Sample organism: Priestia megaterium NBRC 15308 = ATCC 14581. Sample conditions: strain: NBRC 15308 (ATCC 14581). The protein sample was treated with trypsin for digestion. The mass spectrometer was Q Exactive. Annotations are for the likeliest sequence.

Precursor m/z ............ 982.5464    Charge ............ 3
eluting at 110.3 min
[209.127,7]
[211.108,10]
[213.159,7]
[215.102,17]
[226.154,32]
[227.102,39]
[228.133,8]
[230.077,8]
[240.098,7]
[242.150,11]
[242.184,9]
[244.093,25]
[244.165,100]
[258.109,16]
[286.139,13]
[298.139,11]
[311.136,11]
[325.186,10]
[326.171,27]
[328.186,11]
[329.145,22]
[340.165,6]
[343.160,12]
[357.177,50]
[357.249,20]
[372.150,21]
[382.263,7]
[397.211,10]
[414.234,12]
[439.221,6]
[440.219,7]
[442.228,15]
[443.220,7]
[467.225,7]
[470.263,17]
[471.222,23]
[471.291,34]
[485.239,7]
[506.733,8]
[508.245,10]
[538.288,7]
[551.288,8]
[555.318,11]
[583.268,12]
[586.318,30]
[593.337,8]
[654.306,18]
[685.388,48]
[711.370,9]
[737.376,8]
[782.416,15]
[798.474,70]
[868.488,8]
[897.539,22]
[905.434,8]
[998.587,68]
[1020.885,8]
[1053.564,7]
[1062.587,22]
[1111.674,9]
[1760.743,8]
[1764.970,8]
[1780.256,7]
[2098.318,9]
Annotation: 213.159 (internal-VL), 215.102 (internal-DV), 226.154 (y2-H2O), 227.102 (internal-PE), 228.133 (internal-VQ), 230.077 (internal-DN), 240.098 (b3-NH3), 242.150 (internal-QL), 242.184 (internal-LK), 244.093 (internal-DQ), 244.165 (y2), 258.109 (internal-QE), 286.139 (internal-ADV), 311.136 (internal-QEA-H2O), 325.186 (internal-NLP), 326.171 (internal-PEV), 328.186 (internal-DVL), 329.145 (internal-QEA), 343.160 (internal-DNL), 357.177 (internal-LDQ), 357.249 (y3), 372.150 (b4), 442.228 (internal-QEAL), 470.263 (internal-LDQL), 471.222 (b5), 471.291 (y4), 583.268 (internal-PEVQE), 586.318 (y5), 654.306 (internal-PEVQEA), 685.388 (y6), 798.474 (y7), 897.539 (y8), 998.587 (y9), 1053.564 (b10), 1111.674 (y10), 1764.970 (y16)
Putative IDs: {"GQADVLDQLLKPEVQEALTVLVDNLPK": "high"}
Calculated mass: 2944.6121 Da | Error: +1.8 ppm | Intensity explained: 77% | Backbone bonds with an ion: 13 of 26 | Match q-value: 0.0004 | Species: Priestia megaterium | Precursor neutral mass: 2944.617 Da